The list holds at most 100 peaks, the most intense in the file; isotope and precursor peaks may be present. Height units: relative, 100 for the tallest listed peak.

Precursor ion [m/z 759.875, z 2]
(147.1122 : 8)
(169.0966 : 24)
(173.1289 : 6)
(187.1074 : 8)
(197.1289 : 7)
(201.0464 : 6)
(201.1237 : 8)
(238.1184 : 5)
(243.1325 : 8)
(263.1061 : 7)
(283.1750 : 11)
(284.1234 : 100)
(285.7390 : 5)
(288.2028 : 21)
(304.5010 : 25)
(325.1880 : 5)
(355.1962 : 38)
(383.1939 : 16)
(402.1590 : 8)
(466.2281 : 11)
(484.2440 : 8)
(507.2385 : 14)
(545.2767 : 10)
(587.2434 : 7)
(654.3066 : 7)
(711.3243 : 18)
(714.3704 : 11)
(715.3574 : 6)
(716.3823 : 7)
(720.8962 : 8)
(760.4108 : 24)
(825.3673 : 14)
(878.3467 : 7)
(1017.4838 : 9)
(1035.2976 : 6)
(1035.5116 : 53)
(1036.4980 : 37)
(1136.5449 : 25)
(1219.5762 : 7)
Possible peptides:
- PADVTPLNGFSEGSK - secure, 99%
Modified residues: none
Cleavages seen: 9 of 14
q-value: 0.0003
Protein: Microtubule-associated protein 1B (MAP1B, P46821)
Protein positions: 1177-1191
Labelled peaks: 147.1122 [y1] | 169.0966 [b2] | 173.1289 [internal VT-28] | 201.1237 [internal VT] | 284.1234 [b3] | 325.1880 [internal PLN] | 355.1962 [a4] | 383.1939 [b4] | 466.2281 [b5-18] | 484.2440 [b5] | 507.2385 [y5] | 654.3066 [y6] | 711.3243 [y7] | 825.3673 [y8] | 1017.4838 [y10-18] | 1035.5116 [y10] | 1136.5449 [y11]

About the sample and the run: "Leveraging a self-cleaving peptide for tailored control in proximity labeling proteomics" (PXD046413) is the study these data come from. The sample comes from Homo sapiens. Recorded for this sample: material: cells; extract: streptavidin pull-down of biotinylated proteins. Proteins were proteolysed with trypsin. Recorded on Q Exactive HF. Where isotope peaks gave a fragment's charge, it was converted to its singly charged m/z.